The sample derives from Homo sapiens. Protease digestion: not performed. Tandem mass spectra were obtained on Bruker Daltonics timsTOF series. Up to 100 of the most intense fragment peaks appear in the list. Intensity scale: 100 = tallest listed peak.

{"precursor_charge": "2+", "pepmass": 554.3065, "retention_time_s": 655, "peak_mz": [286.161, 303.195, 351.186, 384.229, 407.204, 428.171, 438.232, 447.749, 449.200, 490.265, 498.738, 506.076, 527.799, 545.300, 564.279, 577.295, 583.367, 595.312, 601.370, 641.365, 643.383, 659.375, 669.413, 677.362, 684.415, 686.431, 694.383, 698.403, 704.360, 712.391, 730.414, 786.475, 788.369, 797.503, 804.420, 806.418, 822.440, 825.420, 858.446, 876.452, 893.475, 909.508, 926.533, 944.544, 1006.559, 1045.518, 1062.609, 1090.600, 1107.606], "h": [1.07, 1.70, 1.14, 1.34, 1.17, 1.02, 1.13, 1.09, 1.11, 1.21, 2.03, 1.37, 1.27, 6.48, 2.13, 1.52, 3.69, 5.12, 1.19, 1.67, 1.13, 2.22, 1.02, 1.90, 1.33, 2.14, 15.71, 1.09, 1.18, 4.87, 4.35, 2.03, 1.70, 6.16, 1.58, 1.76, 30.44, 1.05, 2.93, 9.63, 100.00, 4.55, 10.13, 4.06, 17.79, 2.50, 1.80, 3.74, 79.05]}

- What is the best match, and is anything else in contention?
  TLAQVRKEY (99%)

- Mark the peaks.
  595.312 = y4+; 694.383 = y5+; 822.440 = y6+; 893.475 = y7+; 1006.559 = y8+; 926.533 = b8+; 677.362 = y5-NH3+; 876.452 = y7-NH3+; 438.232 = y7-H2O++; 909.508 = b8-NH3+; 545.300 = prec-H2O++; 1107.606 = prec+; 384.229 = internal QVR

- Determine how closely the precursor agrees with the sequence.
  Calculated m/z 554.3115 implies an error of -9.0 ppm.